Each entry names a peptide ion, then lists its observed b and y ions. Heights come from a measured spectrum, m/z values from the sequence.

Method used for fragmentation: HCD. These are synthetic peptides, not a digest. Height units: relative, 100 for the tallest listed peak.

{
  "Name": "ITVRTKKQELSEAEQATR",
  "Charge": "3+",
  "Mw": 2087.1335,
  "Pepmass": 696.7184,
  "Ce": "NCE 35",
  "mass": [175.119, 215.139, 276.167, 347.204, 414.277, 470.309, 475.262, 478.306, 542.827, 571.356, 599.369, 604.305, 675.342, 699.451, 707.407, 742.925, 804.385, 827.546, 891.417, 937.508, 988.032, 1004.501, 1084.647, 1133.543, 1261.602, 1389.697],
  "intensity": [35, 15, 17, 7, 6, 13, 27, 23, 25, 5, 19, 19, 48, 17, 6, 6, 28, 26, 100, 21, 8, 38, 7, 24, 6, 5],
  "annotation": ["y1+", "b2+", "y2+", "y3+", "b7++", "b4+", "y4+", "b8++", "b9++", "b5+", "b10++", "y5+", "y6+", "b6+", "b12++", "b13++", "y7+", "b7+", "y8+", "y16++", "y17++", "y9+", "b9+", "y10+", "y11+", "y12+"]
}

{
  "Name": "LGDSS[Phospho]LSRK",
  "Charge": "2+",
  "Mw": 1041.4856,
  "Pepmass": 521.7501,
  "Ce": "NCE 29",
  "mass": [147.113, 171.113, 286.140, 373.172, 390.246, 436.697, 465.208, 503.330, 670.328, 757.360, 872.387, 896.387, 929.409],
  "intensity": [70, 44, 75, 15, 33, 25, 100, 30, 10, 15, 17, 15, 44],
  "annotation": ["y1+", "b2+", "b3+", "b4+", "y3+", "y7++", "y8++", "y4+", "y5+", "y6+", "y7+", "b8+", "y8+"]
}

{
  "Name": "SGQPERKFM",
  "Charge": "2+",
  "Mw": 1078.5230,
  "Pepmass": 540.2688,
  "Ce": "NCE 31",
  "mass": [145.061, 150.058, 273.119, 297.127, 404.213, 425.222, 465.743, 468.242, 496.753, 581.323, 655.316, 710.365, 783.411, 807.418, 930.479, 935.477],
  "intensity": [15, 5, 17, 9, 30, 2, 25, 2, 7, 6, 2, 3, 11, 100, 1, 1],
  "annotation": ["b2+", "y1+", "b3+", "y2+", "y6++", "y3+", "b8++", "y7++", "y8++", "y4+", "b6+", "y5+", "b7+", "y6+", "b8+", "y7+"]
}

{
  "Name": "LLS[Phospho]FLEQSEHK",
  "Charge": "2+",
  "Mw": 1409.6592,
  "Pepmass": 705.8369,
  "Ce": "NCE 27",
  "mass": [147.113, 227.175, 284.172, 394.174, 413.214, 500.246, 592.753, 628.305, 649.295, 757.348, 870.432, 1017.500, 1184.498],
  "intensity": [18, 32, 36, 26, 11, 31, 48, 37, 10, 100, 77, 40, 54],
  "annotation": ["y1+", "b2+", "y2+", "b3+", "y3+", "y4+", "y9++", "y5+", "y10++", "y6+", "y7+", "y8+", "y9+"]
}

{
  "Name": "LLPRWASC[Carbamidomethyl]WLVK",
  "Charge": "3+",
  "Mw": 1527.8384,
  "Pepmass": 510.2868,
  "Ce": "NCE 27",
  "mass": [147.113, 227.175, 246.181, 651.842, 708.384],
  "intensity": [3, 8, 2, 100, 4],
  "annotation": ["y1+", "b2+", "y2+", "y10++", "y11++"]
}

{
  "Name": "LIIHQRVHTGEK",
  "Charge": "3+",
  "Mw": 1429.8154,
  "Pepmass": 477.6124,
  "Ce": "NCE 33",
  "mass": [147.113, 227.175, 276.155, 333.177, 381.243, 413.730, 434.225, 477.759, 499.306, 546.289, 571.283, 578.341, 602.831, 642.862, 659.373, 670.352, 826.453, 954.512, 1091.570],
  "intensity": [8, 20, 2, 7, 1, 2, 11, 16, 2, 65, 4, 2, 100, 4, 24, 2, 4, 7, 2],
  "annotation": ["y1+", "b2+", "y2+", "y3+", "b6++", "y7++", "y4+", "y8++", "b8++", "y9++", "y5+", "b10++", "y10++", "b11++", "y11++", "y6+", "y7+", "y8+", "y9+"]
}

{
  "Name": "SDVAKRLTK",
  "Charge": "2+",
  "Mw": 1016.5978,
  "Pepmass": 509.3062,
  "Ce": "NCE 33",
  "mass": [147.113, 203.066, 248.160, 302.135, 358.742, 373.172, 385.730, 408.277, 436.253, 465.790, 517.346, 645.441, 657.368, 716.478, 770.452, 815.546, 871.500],
  "intensity": [46, 28, 12, 23, 12, 5, 7, 61, 5, 13, 16, 100, 6, 82, 10, 22, 10],
  "annotation": ["y1+", "b2+", "y2+", "b3+", "y6++", "b4+", "b7++", "y7++", "b8++", "y8++", "y4+", "y5+", "b6+", "y6+", "b7+", "y7+", "b8+"]
}

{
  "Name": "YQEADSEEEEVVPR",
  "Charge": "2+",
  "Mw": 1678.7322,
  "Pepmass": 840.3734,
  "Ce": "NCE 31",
  "mass": [175.119, 272.172, 292.129, 371.240, 421.172, 470.309, 492.209, 599.351, 607.236, 694.268, 728.394, 857.436, 952.353, 986.479, 1073.511, 1188.538, 1210.438, 1259.575, 1388.618],
  "intensity": [11, 77, 100, 38, 33, 14, 7, 20, 5, 2, 24, 35, 2, 24, 63, 56, 2, 66, 85],
  "annotation": ["y1+", "y2+", "b2+", "y3+", "b3+", "y4+", "b4+", "y5+", "b5+", "b6+", "y6+", "y7+", "b8+", "y8+", "y9+", "y10+", "b10+", "y11+", "y12+"]
}

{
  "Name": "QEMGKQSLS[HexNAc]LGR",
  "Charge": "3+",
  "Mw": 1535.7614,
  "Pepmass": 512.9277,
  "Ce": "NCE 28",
  "mass": [175.119, 232.140, 258.108, 345.224, 389.149, 574.265, 635.336],
  "intensity": [11, 56, 100, 53, 21, 9, 27],
  "annotation": ["y1+", "y2+", "b2+", "y3+", "b3+", "b5+", "y4+"]
}

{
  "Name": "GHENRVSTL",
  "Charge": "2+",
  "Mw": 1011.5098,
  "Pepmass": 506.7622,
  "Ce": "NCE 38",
  "mass": [132.102, 195.088, 233.150, 297.641, 324.130, 390.691, 478.251, 594.274, 689.394, 780.375, 818.437],
  "intensity": [11, 90, 8, 17, 7, 10, 19, 6, 39, 5, 100],
  "annotation": ["y1+", "b2+", "y2+", "b5++", "b3+", "b7++", "y8++", "b5+", "y6+", "b7+", "y7+"]
}

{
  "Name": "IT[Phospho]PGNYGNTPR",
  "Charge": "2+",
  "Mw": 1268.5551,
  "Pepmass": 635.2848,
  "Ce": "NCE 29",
  "mass": [175.119, 272.172, 295.105, 373.219, 487.262, 488.236, 544.284, 707.347, 821.390, 878.411, 975.464],
  "intensity": [2, 8, 16, 3, 3, 100, 29, 18, 16, 27, 62],
  "annotation": ["y1+", "y2+", "b2+", "y3+", "y4+", "y9++", "y5+", "y6+", "y7+", "y8+", "y9+"]
}

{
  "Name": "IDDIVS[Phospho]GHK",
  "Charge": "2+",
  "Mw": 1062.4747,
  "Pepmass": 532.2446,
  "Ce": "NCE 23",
  "mass": [147.113, 229.118, 284.172, 341.193, 344.145, 418.189, 457.229, 475.703, 508.192, 556.298, 607.260, 720.344, 835.371, 917.376, 950.398],
  "intensity": [9, 84, 3, 11, 80, 50, 24, 44, 40, 8, 48, 23, 100, 5, 70],
  "annotation": ["y1+", "b2+", "y2+", "y3+", "b3+", "y7++", "b4+", "y8++", "y4+", "b5+", "y5+", "y6+", "y7+", "b8+", "y8+"]
}

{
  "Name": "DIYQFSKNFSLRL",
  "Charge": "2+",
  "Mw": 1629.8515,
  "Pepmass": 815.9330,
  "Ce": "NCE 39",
  "mass": [132.102, 229.118, 288.203, 392.182, 401.287, 439.266, 488.319, 520.240, 556.317, 635.388, 701.878, 749.430, 877.525, 964.557, 1111.626, 1239.684, 1402.748],
  "intensity": [12, 100, 21, 27, 15, 3, 24, 6, 6, 39, 6, 70, 33, 91, 79, 30, 6],
  "annotation": ["y1+", "b2+", "y2+", "b3+", "y3+", "y7++", "y4+", "b4+", "y9++", "y5+", "y11++", "y6+", "y7+", "y8+", "y9+", "y10+", "y11+"]
}